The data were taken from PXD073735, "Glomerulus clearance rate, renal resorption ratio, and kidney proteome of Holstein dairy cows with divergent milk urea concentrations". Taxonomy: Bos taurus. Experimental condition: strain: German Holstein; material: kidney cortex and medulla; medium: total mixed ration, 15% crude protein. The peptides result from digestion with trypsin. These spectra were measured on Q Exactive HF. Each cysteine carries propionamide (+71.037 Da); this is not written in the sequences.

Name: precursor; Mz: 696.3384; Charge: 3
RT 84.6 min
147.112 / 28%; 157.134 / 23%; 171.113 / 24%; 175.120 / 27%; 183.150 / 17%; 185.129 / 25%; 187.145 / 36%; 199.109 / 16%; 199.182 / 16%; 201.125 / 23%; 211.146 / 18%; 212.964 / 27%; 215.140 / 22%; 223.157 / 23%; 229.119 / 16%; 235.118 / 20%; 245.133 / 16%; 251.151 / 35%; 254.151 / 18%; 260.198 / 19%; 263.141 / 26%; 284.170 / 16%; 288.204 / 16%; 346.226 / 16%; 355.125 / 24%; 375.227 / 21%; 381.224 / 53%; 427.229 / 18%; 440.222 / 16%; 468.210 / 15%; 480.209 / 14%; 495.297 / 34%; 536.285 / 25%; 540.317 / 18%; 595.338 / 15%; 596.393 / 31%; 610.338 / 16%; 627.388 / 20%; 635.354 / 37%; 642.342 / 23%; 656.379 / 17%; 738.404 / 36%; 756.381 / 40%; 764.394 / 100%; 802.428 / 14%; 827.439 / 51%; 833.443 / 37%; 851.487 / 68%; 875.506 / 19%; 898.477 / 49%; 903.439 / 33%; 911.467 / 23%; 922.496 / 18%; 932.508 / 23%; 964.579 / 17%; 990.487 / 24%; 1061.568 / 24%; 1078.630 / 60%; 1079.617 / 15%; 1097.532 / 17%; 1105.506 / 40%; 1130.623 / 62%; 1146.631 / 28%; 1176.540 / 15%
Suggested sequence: HLLN(+0.98)GVEFADSFNFNPHK [0.95]
Share of listed intensity explained: 32%
Backbone bonds with an ion: 13 of 17
Organism: Bos taurus
Measured neutral mass: 2085.993 Da
Order not fixed by the main ion series: H1-L2, L3-G5, F14-N15
Annotation: y1 at 147.112, a2 at 223.157, b2 at 251.151, y2 at 284.170, b3-H2O at 346.226, y3 at 381.224, b5 at 536.285, b6 at 635.354, y5 at 642.342, y6 at 756.381, b7 at 764.394, y7 at 903.439, b8 at 911.467, y8 at 990.487, b10 at 1097.532, y9 at 1105.506, y10 at 1176.540